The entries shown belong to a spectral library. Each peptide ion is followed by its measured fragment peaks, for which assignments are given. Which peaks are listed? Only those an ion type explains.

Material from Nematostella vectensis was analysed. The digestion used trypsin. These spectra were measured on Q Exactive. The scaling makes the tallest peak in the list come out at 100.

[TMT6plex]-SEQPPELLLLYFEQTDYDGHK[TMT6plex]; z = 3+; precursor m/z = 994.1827
101.071 3 "immonium Q"
110.071 6 "immonium H"
120.081 7 "immonium F"
136.075 17 "immonium Y"
195.112 3 "int(PP)"
199.180 5 "int(LL-28)"
227.102 3 "int(PE)"
227.175 8 "int(LL)"
230.169 18 "whole tag"
240.097 3 "int(EQ-18)"
249.123 3 "int(FE-28)"
249.159 3 "int(LY-28)"
258.107 2 "int(EQ)"
277.117 5 "int(FE)"
277.153 4 "int(LY)"
283.143 6 "int(YF-28)"
311.138 5 "int(YF)"
317.201 3 "b1"
324.154 15 "int(PPE)"
340.186 4 "int(PEL)"
340.258 2 "int(LLL)"
376.274 31 "y1"
405.176 2 "int(FEQ)"
418.248 2 "a2"
437.238 13 "int(PPEL)"
440.180 2 "int(YFE)"
446.243 11 "b2"
513.333 14 "y2"
546.307 5 "a3"
550.322 6 "int(PPELL)"
570.354 46 "y3"
574.301 59 "b3"
663.406 5 "int(PPELLL)"
671.353 16 "b4"
685.380 15 "y4"
768.406 6 "b5"
848.443 20 "y5"
869.453 4 "a6"
897.449 70 "b6"
963.470 13 "y6"
982.537 5 "a7"
992.520 3 "b7-18"
1010.532 100 "b7"
1064.518 18 "y7"
1095.625 2 "a8"
1123.616 63 "b8"
1174.562 5 "y8-18"
1175.552 5 "y8-17"
1192.575 7 "y8"
1236.700 26 "b9"
1303.607 6 "y9-18"
1321.618 11 "y9"
1349.781 9 "b10"
1468.686 12 "y10"
1631.748 7 "y11"
1744.833 2 "y12"
Conf.: firm, 99%